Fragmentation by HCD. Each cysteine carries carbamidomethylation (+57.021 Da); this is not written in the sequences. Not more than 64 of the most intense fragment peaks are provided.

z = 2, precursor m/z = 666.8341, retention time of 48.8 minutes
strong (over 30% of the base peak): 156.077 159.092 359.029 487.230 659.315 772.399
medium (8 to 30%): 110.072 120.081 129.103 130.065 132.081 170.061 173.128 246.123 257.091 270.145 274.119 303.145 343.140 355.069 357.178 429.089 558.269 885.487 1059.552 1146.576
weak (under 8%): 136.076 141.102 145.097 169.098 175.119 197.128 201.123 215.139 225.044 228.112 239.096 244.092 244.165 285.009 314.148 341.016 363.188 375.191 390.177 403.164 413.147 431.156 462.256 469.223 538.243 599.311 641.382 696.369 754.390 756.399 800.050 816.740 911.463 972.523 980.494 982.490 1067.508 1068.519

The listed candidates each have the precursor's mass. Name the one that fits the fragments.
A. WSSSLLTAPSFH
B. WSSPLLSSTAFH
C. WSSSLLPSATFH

A

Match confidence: secure
Peak assignments:
H immonium 110.072
F immonium 120.081
internal AP-CO 141.102
y1 156.077
W immonium 159.092
internal AP 169.098
internal SL-CO 173.128
internal LT-H2O 197.128
internal SL 201.123
internal LT 215.139
a2 246.123
internal TAP 270.145
b2 274.119
y2 303.145
b3-H2O 343.140
internal TAPS 357.178
y3 390.177
y4-H2O 469.223
y4 487.230
y5 558.269
y6 659.315
y7-H2O 754.390
y7 772.399
y8 885.487
y9 972.523
y10 1059.552
y11 1146.576